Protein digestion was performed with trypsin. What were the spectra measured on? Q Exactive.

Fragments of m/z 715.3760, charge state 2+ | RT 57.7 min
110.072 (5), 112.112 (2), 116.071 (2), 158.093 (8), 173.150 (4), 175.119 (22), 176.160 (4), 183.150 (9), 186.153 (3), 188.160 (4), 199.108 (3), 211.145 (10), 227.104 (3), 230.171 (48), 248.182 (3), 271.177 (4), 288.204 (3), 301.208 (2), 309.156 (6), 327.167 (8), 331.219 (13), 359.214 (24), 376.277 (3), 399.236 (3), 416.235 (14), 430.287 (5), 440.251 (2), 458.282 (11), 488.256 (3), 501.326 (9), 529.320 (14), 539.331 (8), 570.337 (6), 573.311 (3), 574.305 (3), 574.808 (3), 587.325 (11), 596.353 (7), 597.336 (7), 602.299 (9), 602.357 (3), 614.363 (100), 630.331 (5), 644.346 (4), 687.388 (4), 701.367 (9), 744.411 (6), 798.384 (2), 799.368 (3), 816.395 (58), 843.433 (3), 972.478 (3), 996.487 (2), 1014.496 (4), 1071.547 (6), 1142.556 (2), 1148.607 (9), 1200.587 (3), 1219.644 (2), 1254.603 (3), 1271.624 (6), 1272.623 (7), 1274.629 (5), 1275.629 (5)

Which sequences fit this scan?
(+229.16)-EVENDPTQLR, probability 99%

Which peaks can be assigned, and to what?
y1 (175.119); y2 (288.204); y5 (614.363); y7 (843.433); y8 (972.478); y9 (1071.547); b1 (359.214); b2 (458.282); b3 (587.325); b4 (701.367); b5 (816.395); b7 (1014.496); b8 (1142.556); y1-NH3 (158.093); y2-NH3 (271.177); y3-NH3 (399.236); y5-H2O (596.353); y5-NH3 (597.336); b5-H2O (798.384); b5-NH3 (799.368); b7-H2O (996.487); a1 (331.219); a2 (430.287); int. PT (199.108); int. PTQ-H2O (309.156); int. PTQ (327.167); int. PTQL (440.251); tag ion (230.171)

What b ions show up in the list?
b1, b2, b3, b4, b5, b7 and b8.

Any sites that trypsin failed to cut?
Missed cleavages: none.

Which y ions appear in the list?
y1, y2, y5, y7, y8 and y9.